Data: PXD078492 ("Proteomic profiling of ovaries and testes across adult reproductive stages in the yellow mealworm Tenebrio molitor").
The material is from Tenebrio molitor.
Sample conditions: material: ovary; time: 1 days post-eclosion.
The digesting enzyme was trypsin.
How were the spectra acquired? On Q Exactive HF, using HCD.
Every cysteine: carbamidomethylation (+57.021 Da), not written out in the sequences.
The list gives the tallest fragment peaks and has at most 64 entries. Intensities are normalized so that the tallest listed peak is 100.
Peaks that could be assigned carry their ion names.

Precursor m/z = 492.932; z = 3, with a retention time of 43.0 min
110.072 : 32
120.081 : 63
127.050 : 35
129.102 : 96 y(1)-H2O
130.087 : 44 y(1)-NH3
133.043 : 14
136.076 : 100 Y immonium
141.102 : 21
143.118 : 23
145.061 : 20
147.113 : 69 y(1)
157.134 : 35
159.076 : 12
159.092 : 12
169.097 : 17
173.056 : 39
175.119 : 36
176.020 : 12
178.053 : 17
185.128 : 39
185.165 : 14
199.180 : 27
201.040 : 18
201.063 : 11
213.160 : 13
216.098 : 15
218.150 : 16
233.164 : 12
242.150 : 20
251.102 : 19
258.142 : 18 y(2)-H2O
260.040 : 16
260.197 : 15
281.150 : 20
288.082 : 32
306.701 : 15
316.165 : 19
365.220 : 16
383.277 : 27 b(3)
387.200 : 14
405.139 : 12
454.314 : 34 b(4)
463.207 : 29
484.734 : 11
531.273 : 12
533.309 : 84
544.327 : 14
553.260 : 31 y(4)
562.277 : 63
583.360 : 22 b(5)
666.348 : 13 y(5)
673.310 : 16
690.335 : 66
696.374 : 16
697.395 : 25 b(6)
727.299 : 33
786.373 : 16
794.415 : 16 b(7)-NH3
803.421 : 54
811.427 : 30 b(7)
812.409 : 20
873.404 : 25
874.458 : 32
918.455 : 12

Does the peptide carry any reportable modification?
None to report.

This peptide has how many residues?
It contains 12 residues.

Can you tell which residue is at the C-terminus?
That is lysine (K).

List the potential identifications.
#1 RLLAENNINYEK - very strong

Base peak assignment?
The peak at m/z 136.076 comes from Y immonium, that is, the immonium ion of tyrosine.

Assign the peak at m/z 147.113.
At m/z 147.113: y(1), corresponding to the last residue (K), charge 1+.

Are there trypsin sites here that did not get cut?
Total missed: 1 (after R1).